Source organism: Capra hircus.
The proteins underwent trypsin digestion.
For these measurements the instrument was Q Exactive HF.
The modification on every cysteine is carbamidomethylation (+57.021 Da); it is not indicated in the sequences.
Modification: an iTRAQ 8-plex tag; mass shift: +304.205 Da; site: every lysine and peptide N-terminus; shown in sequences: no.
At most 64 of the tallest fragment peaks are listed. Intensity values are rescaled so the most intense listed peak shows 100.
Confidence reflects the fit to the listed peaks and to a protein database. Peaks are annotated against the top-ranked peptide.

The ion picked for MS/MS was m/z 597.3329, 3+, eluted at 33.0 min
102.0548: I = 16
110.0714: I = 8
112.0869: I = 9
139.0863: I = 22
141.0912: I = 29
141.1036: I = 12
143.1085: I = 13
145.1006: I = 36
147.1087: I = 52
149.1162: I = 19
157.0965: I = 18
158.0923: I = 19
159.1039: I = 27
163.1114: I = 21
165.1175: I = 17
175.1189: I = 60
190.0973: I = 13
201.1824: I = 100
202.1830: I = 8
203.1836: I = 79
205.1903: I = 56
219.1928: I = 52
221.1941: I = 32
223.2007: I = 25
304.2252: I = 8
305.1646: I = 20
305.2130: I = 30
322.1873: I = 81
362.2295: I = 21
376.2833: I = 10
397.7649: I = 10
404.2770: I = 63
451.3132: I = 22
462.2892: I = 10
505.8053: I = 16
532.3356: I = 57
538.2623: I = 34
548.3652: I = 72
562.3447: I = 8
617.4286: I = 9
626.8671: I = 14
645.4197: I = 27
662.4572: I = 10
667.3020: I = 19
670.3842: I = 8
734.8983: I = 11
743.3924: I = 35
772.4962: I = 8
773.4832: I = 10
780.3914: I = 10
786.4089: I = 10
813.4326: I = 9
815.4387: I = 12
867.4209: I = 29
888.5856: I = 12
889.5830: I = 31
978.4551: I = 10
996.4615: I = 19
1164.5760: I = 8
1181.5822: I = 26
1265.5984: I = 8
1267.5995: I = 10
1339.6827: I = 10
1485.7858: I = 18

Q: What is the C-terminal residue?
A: Arginine, i.e. R.

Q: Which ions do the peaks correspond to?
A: 175.1189 [y1] | 322.1873 [y2] | 538.2623 [y4] | 667.3020 [y5] | 780.3914 [y6] | 867.4209 [y7] | 996.4615 [y8] | 362.2295 [b1] | 397.7649 [b2++] | 462.2892 [b3++] | 505.8053 [b4++] | 562.3447 [b5++] | 626.8671 [b6++] | 670.3842 [b7++] | 734.8983 [b8++] | 158.0923 [y1-NH3] | 305.1646 [y2-NH3] | 978.4551 [y8-H2O] | 102.0548 [Imm-E] | 112.0869 [Imm-R-NH3] | 305.2130 [cleaved tag]

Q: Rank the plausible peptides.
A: GKESLESEFR
Chance of being right: 0.99

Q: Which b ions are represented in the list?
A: b1, b2, b3, b4, b5, b6, b7 and b8.

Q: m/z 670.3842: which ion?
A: For m/z 670.3842, the assignment is b7++: the first 7 residues (GKESLES), charge 2+.

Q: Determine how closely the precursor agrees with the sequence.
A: By calculation the m/z is 597.3350, which means an error of -3.5 ppm.